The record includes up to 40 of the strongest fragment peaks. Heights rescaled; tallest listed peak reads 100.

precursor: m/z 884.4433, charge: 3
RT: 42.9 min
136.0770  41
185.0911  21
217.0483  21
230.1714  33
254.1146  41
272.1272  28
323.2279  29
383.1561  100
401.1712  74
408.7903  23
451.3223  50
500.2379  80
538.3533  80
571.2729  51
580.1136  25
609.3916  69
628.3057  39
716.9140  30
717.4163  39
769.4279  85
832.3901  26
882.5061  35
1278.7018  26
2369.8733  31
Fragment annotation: 383.1561 b4-H2O, 769.4279 y4, 538.3533 y2, 500.2379 b5, 401.1712 b4, 609.3916 y3, 571.2729 b6, 451.3223 y1, 254.1146 b3-H2O, 628.3057 b7, 882.5061 y5, 272.1272 b3, 185.0911 b2
Likeliest peptide: [+42.0106]-AASEVAGLGAGTPSPSESSALC[+57.0215]ASK[+304.2071] 90%
Mods: acetylation on the N-terminus, carbamidomethylation on C22 and a TMTpro tag on K25 | Bond coverage: 11 of 24 | Protein match: RING finger protein 214 (Rnf214, Q8BFU3) | Residues: 2-26 | Measured neutral mass: 2650.308 Da

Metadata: The sample originates from Mus musculus. The sample: material: medial prefrontal cortex. Protease for the digest: trypsin. Instrument of acquisition: Orbitrap Fusion Lumos.